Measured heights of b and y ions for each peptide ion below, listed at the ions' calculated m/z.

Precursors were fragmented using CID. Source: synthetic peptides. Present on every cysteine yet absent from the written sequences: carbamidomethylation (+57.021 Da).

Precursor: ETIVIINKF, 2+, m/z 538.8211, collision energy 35
166.09   28 = y1
231.10   5 = b2
261.16   1 = y4^2
294.18   11 = y2
317.70   1 = y5^2
344.18   6 = b3
408.22   38 = y3
443.25   24 = b4
456.28   54 = b8^2
474.30   1 = y8^2
521.31   100 = y4
556.33   12 = b5
634.39   51 = y5
669.42   7 = b6
733.46   22 = y6
783.46   4 = b7
846.54   10 = y7
911.56   37 = b8
947.59   1 = y8

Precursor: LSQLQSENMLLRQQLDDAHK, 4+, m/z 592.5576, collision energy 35
178.11   1 = y3^2
201.12   6 = b2
233.45   1 = y6^3
276.14   1 = y7^3
284.17   1 = y2
293.14   1 = y5^2
318.83   1 = y8^3
329.18   11 = b3
349.68   1 = y6^2
355.21   4 = y3
370.86   2 = y9^3
408.55   3 = y10^3
442.27   13 = b4
446.25   8 = y11^3
470.24   7 = y4
477.74   2 = y8^2
489.93   7 = y12^3
527.94   15 = y13^3
555.79   13 = y9^2
570.32   22 = b5
585.26   13 = y5
599.97   5 = y15^3
612.33   45 = y10^2
642.65   42 = y16^3
657.36   2 = b6
668.87   100 = y11^2
680.35   69 = y17^3
698.35   6 = y6
707.38   4 = b12^2
723.04   86 = y18^3
734.39   17 = y12^2
752.05   72 = y19^3
771.41   1 = b13^2
786.40   4 = b7
791.41   55 = y13^2
826.41   4 = y7
835.44   8 = b14^2
855.93   3 = y14^2
891.98   1 = b15^2
899.45   17 = y15^2
900.44   16 = b8
949.49   1 = b16^2
954.46   3 = y8
963.48   7 = y16^2
1007.01   1 = b17^2
1020.02   1 = y17^2
1031.48   10 = b9
1084.05   1 = y18^2
1110.57   1 = y9
1127.57   1 = y19^2
1144.57   1 = b10
1223.65   1 = y10
1413.75   1 = b12

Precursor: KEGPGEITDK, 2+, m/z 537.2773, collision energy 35
235.12   1 = b5^2
258.14   6 = b2
262.14   8 = y2
303.16   1 = y5^2
315.17   3 = b3
356.19   1 = b7^2
363.19   13 = y3
380.20   3 = y7^2
406.71   1 = b8^2
408.71   2 = y8^2
412.22   1 = b4
464.22   1 = b9^2
469.24   4 = b5
473.23   1 = y9^2
476.27   22 = y4
598.28   13 = b6
605.31   2 = y5
662.34   4 = y6
711.37   14 = b7
759.39   17 = y7
812.41   13 = b8
816.41   100 = y8
927.44   66 = b9
945.45   89 = y9

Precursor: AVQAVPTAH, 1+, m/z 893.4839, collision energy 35
299.17   4 = b3
328.16   1 = y3
370.21   11 = b4
425.21   100 = y4
469.28   15 = b5
524.28   5 = y5
566.33   1 = b6
595.32   6 = y6
667.38   1 = b7
723.38   2 = y7
738.41   19 = b8
822.45   1 = y8

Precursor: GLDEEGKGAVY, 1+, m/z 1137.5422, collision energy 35
352.19   1 = y3
409.21   1 = y4
415.18   1 = b4
537.30   4 = y5
544.22   6 = b5
594.32   9 = y6
601.25   4 = b6
723.37   3 = y7
729.34   15 = b7
786.36   18 = b8
852.41   8 = y8
857.40   35 = b9
956.47   100 = b10
967.44   3 = y9
1080.52   1 = y10